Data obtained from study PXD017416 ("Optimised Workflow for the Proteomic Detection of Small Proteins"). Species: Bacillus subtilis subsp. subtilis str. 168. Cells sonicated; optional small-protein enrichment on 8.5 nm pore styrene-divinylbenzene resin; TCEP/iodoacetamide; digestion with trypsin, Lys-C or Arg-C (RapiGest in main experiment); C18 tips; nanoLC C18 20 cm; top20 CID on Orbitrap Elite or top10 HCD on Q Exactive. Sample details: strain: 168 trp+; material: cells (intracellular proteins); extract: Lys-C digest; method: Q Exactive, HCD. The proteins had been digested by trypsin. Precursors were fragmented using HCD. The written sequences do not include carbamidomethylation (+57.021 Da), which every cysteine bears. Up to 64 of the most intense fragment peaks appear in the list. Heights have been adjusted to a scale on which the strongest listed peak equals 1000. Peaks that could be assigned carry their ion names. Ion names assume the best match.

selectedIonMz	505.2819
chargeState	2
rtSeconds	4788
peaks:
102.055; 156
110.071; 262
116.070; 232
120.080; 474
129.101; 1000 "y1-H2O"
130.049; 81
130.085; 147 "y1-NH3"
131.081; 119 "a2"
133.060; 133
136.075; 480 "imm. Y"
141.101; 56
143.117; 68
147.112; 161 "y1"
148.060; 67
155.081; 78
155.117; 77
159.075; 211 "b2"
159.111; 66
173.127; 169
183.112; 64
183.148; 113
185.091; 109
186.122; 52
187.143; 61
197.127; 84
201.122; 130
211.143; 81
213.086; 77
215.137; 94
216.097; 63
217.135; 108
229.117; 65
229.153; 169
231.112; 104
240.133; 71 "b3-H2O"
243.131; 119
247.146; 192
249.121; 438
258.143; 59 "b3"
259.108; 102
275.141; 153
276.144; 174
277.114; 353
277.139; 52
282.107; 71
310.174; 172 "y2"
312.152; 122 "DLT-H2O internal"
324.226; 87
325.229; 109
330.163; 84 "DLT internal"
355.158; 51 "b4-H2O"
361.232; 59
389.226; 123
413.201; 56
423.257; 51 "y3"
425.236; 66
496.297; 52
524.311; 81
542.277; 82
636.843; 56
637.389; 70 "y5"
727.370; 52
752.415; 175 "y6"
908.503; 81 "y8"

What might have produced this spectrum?
1. TGVDLTLYK, probability 99%